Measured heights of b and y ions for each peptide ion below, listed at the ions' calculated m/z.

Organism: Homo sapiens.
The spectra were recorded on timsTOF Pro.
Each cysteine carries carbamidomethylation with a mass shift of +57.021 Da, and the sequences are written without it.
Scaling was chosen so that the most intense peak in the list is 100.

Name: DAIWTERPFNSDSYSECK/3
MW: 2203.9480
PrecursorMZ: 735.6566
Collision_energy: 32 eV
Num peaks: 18
300.16 20 b(3)
307.14 28 y(2)
436.19 19 y(3)
486.23 15 b(4)
523.22 16 y(4)
587.28 24 b(5)
667.27 18 y(11) 2+
745.32 2 y(12) 2+
773.31 11 y(6)
809.84 34 y(13) 2+
860.37 24 y(14) 2+
872.43 12 b(7)
888.34 12 y(7)
953.41 100 y(15) 2+
975.37 16 y(8)
1009.95 16 y(16) 2+
1045.47 15 y(17) 2+
1116.55 11 b(9)

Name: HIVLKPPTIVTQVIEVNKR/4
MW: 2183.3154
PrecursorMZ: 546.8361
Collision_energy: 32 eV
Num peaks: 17
350.22 29 b(3)
417.26 38 y(3)
500.32 80 b(9) 2+
516.33 34 y(4)
549.86 74 b(10) 2+
591.40 51 b(5)
593.35 53 y(10) 2+
600.38 71 b(11) 2+
645.37 75 y(5)
649.89 44 y(11) 2+
664.41 100 b(12) 2+
758.45 67 y(6)
797.47 15 y(14) 2+
857.52 44 y(7)
999.63 17 b(9)
1086.63 30 y(9)
1185.69 4 y(10)

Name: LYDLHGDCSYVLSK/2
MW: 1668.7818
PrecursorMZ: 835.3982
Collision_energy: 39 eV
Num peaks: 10
392.18 97 b(3)
505.27 100 b(4)
642.32 75 b(5)
814.37 94 b(7)
856.42 42 y(7)
971.45 30 y(8)
974.40 63 b(8)
1028.47 38 y(9)
1061.44 87 b(9)
1165.53 61 y(10)

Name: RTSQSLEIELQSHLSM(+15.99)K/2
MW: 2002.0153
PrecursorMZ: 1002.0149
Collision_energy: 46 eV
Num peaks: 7
494.26 76 y(4)
631.32 100 y(5)
718.36 36 y(6)
802.41 63 b(7)
846.41 43 y(7)
959.50 26 y(8)
1044.53 22 b(9)

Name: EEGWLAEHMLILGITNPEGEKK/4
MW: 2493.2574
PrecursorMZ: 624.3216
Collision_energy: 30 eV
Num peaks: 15
451.73 100 y(8) 2+
461.27 70 y(4)
536.79 80 y(10) 2+
590.31 71 y(5)
649.87 70 y(12) 2+
687.37 92 y(6)
711.86 97 b(12) 2+
740.37 70 b(13) 2+
801.41 12 y(7)
847.43 54 b(15) 2+
902.46 47 y(8)
904.46 23 b(16) 2+
1015.54 70 y(9)
1072.56 53 y(10)
1309.62 46 b(11)

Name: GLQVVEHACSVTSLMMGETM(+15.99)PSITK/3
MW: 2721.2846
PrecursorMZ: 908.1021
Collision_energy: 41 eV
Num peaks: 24
299.17 92 b(3)
497.74 13 b(9) 2+
545.33 80 y(5)
555.76 76 y(10) 2+
626.35 61 b(6)
641.32 98 b(12) 2+
684.83 100 b(13) 2+
692.36 58 y(6)
721.34 48 y(13) 2+
741.37 87 b(14) 2+
763.41 79 b(7)
793.41 44 y(7)
821.40 61 y(15) 2+
834.45 63 b(8)
900.93 58 b(17) 2+
922.46 49 y(8)
965.45 37 b(18) 2+
979.48 61 y(9)
980.45 42 y(18) 2+
994.48 25 b(9)
1081.51 49 b(10)
1110.52 63 y(10)
1180.58 61 b(11)
1241.56 15 y(11)

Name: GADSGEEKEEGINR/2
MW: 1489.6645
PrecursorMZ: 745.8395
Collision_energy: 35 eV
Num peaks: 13
331.12 46 b(4)
459.27 100 y(4)
517.19 30 b(6)
588.31 40 y(5)
646.23 23 b(7)
717.35 33 y(6)
845.45 31 y(7)
903.37 19 b(9)
974.49 22 y(8)
1032.41 10 b(10)
1103.53 20 y(9)
1160.55 25 y(10)
1247.59 26 y(11)

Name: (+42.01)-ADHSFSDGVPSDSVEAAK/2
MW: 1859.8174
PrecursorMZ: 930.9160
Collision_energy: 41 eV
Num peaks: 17
289.19 51 y(3)
366.14 58 b(3)
418.23 51 y(4)
453.17 54 b(4)
600.24 100 b(5)
604.33 41 y(6)
687.27 37 b(6)
802.30 51 b(7)
806.39 62 y(8)
859.32 62 b(8)
903.44 60 y(9)
958.39 58 b(9)
1002.51 63 y(10)
1055.44 29 b(10)
1059.53 53 y(11)
1174.56 37 y(12)
1261.59 58 y(13)

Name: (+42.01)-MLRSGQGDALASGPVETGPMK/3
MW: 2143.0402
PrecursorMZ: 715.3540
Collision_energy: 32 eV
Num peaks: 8
662.32 63 y(6)
715.35 92 y(15) 2+
715.36 87 b(6)
779.38 48 y(16) 2+
851.41 47 y(18) 2+
856.92 57 b(17) 2+
858.44 100 y(8)
915.46 85 y(9)

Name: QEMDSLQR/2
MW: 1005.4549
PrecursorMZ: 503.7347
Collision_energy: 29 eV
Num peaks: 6
303.18 82 y(2)
416.26 52 y(3)
503.29 100 y(4)
618.32 88 y(5)
749.36 58 y(6)
878.40 33 y(7)

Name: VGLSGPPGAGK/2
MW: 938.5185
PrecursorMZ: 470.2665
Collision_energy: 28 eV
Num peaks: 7
332.19 41 y(4)
429.25 100 y(5)
526.30 32 y(6)
583.32 40 y(7)
670.35 40 y(8)
783.44 61 y(9)
840.46 56 y(10)

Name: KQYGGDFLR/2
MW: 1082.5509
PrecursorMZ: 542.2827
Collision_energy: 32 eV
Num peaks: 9
288.20 72 y(2)
420.22 71 b(3)
435.27 80 y(3)
477.25 80 b(4)
534.27 100 b(5)
607.32 41 y(5)
664.34 31 y(6)
827.40 83 y(7)
955.46 52 y(8)

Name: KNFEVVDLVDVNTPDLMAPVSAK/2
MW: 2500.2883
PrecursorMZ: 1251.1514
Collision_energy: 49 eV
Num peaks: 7
501.30 100 y(5)
717.39 50 b(6)
832.42 80 b(7)
945.50 59 b(8)
1044.57 55 b(9)
1159.60 83 b(10)
1258.67 51 b(11)